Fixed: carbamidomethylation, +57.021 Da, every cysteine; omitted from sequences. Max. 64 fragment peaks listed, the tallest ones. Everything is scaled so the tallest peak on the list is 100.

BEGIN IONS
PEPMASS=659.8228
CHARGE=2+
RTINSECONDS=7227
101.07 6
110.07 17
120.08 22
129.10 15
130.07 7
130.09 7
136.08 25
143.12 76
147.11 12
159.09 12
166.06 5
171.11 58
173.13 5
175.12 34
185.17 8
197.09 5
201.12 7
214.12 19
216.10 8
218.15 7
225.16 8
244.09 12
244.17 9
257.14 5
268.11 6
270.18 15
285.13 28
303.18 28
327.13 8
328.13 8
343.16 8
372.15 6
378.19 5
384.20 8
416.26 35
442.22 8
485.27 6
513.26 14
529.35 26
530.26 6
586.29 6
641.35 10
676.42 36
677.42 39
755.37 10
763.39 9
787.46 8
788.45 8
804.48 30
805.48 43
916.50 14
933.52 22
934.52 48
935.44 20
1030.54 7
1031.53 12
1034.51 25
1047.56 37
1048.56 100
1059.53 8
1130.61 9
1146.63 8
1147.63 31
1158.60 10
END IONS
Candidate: FHVGDWMGTIR (prob. 0.99)
PTMs: none
Theoretical neutral mass: 1317.6288 Da
Mass error: +1.7 ppm
Bonds covered: 5 of 10
Protein: Huntingtin (HTT, P42858)
Species: Homo sapiens
Neutral mass: 1317.631 Da
Order taken from the database: G4-D5, W6-I10
Assignments: H immonium 110.07 | F immonium 120.08 | W immonium 159.09 | y1 175.12 | a2 257.14 | b2 285.13 | b3 384.20 | y10^2 586.29 | y6 763.39 | y8 935.44 | y9 1034.51
Likely also present: GIVNEQFLLQR, 2+, precursor 658.87. Ions: b2 171.11 | b3 270.18 | y2 303.18 | y3 416.26 | y4 529.35 | y5 676.42 | y6 804.48 | y7 933.52 | y8 1047.56 | y9 1146.63

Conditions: The sample was taken from Homo sapiens. Experimental condition: material: brain tissue; clinical group: idiopathic Parkinson's disease. Proteolysis: trypsin. Note that the data were acquired on Q Exactive HF with HCD fragmentation.